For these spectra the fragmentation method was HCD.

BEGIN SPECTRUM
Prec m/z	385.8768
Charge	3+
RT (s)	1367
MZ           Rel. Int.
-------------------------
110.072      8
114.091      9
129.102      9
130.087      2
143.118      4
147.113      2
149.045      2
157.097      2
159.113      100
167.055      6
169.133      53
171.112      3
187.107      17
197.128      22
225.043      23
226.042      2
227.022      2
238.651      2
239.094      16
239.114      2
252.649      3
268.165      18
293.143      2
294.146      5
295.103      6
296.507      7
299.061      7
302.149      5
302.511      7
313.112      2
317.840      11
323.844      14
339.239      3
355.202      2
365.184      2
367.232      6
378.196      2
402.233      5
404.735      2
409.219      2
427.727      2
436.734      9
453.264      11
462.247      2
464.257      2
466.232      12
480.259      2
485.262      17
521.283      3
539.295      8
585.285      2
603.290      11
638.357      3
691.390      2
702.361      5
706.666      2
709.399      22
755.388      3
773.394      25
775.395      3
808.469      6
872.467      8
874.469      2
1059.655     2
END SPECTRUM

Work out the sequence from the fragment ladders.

The precursor ion (m/z 385.8768, charge 3+) has a neutral mass of 1154.609 Da.

The y series goes from the C-terminus, and its starting value is water plus a proton (19.018):
y1 147.113: +128.095 = K
y2 294.146: +147.033 = M(+15.99)
y3 365.184: +71.038 = A
y4 466.232: +101.048 = T
y5 603.290: +137.058 = H
y6 702.361: +99.071 = V
y7 773.394: +71.033 = A
y8 872.467: +99.073 = V
Last y -> MH+ (whole peptide): 283.15 = maybe P + W; order not shown

So far the sequence reads {283.15}VAVHTAM[+15.9949]K, with masses in place of the unread parts.

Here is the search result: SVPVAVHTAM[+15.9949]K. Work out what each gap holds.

SVP weighs 283.153, for the gap of 283.15.
Whole peptide: calculated 1154.612 Da, measured 1154.609.

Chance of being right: 99%
Peak identities:
110.072: immonium H
129.102: y1-H2O
130.087: y1-NH3
143.118: int VA-CO
147.113: y1
159.113: a2
169.133: int VP-CO
171.112: int VA
187.107: b2
197.128: int VP
239.114: int HT
268.165: int PVA
293.143: y5-H2O++
294.146: y2
302.149: y5++
323.844: y9+++
365.184: y3
367.232: int VPVA
378.196: y7-H2O++
402.233: y4-CH4SO
404.735: y8-CH4SO++
409.219: int AVHT
427.727: y8-H2O++
436.734: y8++
453.264: y9-CH4SO++
466.232: y4
485.262: y9++
539.295: y5-CH4SO
585.285: y5-H2O
603.290: y5
638.357: y6-CH4SO
702.361: y6
709.399: y7-CH4SO
755.388: y7-H2O
773.394: y7
808.469: y8-CH4SO
872.467: y8